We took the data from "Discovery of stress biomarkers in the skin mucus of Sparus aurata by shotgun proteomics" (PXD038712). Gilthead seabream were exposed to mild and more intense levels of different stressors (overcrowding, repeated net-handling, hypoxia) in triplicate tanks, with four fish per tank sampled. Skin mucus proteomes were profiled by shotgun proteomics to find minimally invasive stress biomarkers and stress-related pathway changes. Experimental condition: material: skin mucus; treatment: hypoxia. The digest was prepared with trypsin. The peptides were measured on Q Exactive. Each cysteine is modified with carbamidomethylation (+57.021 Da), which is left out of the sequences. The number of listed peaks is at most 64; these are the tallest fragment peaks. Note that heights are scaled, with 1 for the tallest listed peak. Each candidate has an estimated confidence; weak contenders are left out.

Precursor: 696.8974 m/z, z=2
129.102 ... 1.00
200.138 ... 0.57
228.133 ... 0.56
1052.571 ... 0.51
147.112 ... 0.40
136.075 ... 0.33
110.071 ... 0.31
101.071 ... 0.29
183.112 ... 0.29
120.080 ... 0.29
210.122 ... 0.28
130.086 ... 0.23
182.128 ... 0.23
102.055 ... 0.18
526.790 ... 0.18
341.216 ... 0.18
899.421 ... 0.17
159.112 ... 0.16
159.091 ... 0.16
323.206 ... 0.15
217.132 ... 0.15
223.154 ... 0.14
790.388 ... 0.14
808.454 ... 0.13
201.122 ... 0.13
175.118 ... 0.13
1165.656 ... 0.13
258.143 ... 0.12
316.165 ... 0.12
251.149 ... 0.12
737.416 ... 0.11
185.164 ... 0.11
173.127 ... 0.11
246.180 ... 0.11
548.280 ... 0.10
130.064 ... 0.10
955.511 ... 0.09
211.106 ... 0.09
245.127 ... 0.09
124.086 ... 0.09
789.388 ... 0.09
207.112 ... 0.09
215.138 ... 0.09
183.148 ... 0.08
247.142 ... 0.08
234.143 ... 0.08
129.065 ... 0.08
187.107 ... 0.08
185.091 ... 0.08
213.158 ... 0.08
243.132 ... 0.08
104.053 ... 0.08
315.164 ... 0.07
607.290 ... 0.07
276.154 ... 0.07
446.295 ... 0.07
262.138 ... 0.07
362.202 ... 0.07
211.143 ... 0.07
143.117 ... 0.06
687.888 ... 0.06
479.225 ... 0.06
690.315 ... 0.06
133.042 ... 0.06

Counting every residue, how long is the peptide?
12 residues.

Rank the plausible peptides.
QVLPFAYQTVVK, probability 0.99

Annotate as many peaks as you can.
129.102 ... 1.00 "y1-H2O"
200.138 ... 0.57 "a2"
228.133 ... 0.56 "b2"
1052.571 ... 0.51 "y9"
147.112 ... 0.40 "y1"
136.075 ... 0.33 "imm(Y)"
110.071 ... 0.31 "unknown"
101.071 ... 0.29 "a1"
183.112 ... 0.29 "int(TV-H2O)"
120.080 ... 0.29 "imm(F)"
210.122 ... 0.28 "b2-H2O"
130.086 ... 0.23 "y1-NH3"
182.128 ... 0.23 "unknown"
102.055 ... 0.18 "unknown"
526.790 ... 0.18 "y9 2+"
341.216 ... 0.18 "b3"
899.421 ... 0.17 "unknown"
159.112 ... 0.16 "unknown"
159.091 ... 0.16 "unknown"
323.206 ... 0.15 "b3-H2O"
217.132 ... 0.15 "int(PF-CO)"
223.154 ... 0.14 "unknown"
790.388 ... 0.14 "unknown"
808.454 ... 0.13 "y7"
201.122 ... 0.13 "int(TV)"
175.118 ... 0.13 "unknown"
1165.656 ... 0.13 "y10"
258.143 ... 0.12 "unknown"
316.165 ... 0.12 "int(PFA)"
251.149 ... 0.12 "unknown"
737.416 ... 0.11 "y6"
185.164 ... 0.11 "int(VL-CO)"
173.127 ... 0.11 "int(TV-CO)"
246.180 ... 0.11 "y2"
548.280 ... 0.10 "unknown"
130.064 ... 0.10 "unknown"
955.511 ... 0.09 "y8"
211.106 ... 0.09 "b2-NH3"
245.127 ... 0.09 "int(PF)"
124.086 ... 0.09 "unknown"
789.388 ... 0.09 "unknown"
207.112 ... 0.09 "unknown"
215.138 ... 0.09 "unknown"
183.148 ... 0.08 "int(LP-CO)"
247.142 ... 0.08 "unknown"
234.143 ... 0.08 "unknown"
129.065 ... 0.08 "unknown"
187.107 ... 0.08 "unknown"
185.091 ... 0.08 "unknown"
213.158 ... 0.08 "int(VL)"
243.132 ... 0.08 "unknown"
104.053 ... 0.08 "unknown"
315.164 ... 0.07 "unknown"
607.290 ... 0.07 "unknown"
276.154 ... 0.07 "unknown"
446.295 ... 0.07 "y4"
262.138 ... 0.07 "unknown"
362.202 ... 0.07 "unknown"
211.143 ... 0.07 "int(LP)"
143.117 ... 0.06 "unknown"
687.888 ... 0.06 "p-H2O 2+"
479.225 ... 0.06 "int(PFAY)"
690.315 ... 0.06 "unknown"
133.042 ... 0.06 "unknown"

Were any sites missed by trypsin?
No, none.

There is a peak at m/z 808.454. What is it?
m/z 808.454 corresponds to y7, i.e. the last 7 residues (AYQTVVK), charge 1+.

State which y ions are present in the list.
y1, y2, y4, y6, y7, y8, y9 and y10.